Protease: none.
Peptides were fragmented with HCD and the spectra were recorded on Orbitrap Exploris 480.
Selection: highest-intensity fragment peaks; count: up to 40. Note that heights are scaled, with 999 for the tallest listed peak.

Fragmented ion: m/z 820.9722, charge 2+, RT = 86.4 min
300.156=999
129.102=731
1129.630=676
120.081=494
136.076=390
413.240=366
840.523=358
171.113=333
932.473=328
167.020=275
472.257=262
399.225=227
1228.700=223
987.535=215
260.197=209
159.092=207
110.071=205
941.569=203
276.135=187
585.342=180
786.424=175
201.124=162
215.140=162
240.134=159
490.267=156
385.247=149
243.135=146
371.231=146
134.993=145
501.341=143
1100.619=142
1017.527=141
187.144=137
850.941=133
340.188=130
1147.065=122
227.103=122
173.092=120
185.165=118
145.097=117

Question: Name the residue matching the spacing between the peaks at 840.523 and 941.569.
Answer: Measured gap 101.046 versus residue mass 101.048: a match to threonine (T).

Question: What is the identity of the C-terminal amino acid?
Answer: That is leucine or isoleucine (L/I).

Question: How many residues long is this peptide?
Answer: The peptide has 15 residues.

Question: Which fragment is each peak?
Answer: {"260.197": "y2", "501.341": "y4", "840.523": "y7", "941.569": "y8", "1129.630": "y10", "1228.700": "y11", "171.113": "b2", "300.156": "b3", "413.240": "b4", "371.231": "y3-NH3", "385.247": "a4", "340.188": "int PEI", "399.225": "int GELV"}

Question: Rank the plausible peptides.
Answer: LGELVGMTPEIIQKL (near certain, 99%)

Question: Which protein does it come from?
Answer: Pre-mRNA-processing factor 19 (PRPF19, Q9UMS4, Homo sapiens), residues 162 to 176.

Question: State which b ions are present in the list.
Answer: b2, b3 and b4.